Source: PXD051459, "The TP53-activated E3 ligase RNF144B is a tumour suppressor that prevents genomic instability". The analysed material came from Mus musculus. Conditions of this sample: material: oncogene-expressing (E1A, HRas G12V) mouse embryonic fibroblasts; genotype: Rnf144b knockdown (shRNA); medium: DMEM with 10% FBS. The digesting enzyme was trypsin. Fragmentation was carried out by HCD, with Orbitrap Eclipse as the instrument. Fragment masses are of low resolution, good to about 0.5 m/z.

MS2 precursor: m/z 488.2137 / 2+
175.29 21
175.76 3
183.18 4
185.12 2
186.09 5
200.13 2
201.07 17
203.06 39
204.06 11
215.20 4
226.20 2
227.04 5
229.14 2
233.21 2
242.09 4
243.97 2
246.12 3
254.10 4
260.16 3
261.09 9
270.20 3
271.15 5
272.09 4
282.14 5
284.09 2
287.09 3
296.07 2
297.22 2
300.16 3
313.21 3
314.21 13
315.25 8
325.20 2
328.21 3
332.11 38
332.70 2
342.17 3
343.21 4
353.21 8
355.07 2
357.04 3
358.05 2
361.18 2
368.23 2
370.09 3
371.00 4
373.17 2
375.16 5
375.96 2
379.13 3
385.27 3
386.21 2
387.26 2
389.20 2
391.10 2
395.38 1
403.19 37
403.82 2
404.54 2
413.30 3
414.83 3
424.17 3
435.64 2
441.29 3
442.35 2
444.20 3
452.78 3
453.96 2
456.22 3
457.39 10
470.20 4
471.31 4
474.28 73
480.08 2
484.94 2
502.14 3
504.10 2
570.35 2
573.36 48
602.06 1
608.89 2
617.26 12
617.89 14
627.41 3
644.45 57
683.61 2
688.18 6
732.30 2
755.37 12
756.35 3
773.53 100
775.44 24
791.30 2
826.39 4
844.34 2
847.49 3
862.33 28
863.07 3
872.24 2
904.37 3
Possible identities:
1) LSSDVC[Carbamidomethyl]SAH: 99%
Modified residues: carbamidomethylation on C6; Calculated mass: 974.4127 Da; Precursor mass error: +0.1 ppm; Bonds covered: 6 of 8; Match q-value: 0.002; Observed mass: 974.413 Da; Specificity: one end was not made by the enzyme; Residues whose order the peaks leave open: S3-D4, A8-H9
Peak identities: 227.04 y2; 314.21 y3; 474.28 y4; 573.36 y5; 775.44 y7; 862.33 y8; 201.07 b2; 403.19 b4; 502.14 b5; 456.22 y4-H2O; 183.18 b2-H2O; 270.20 b3-H2O; 385.27 b4-H2O; 260.16 a3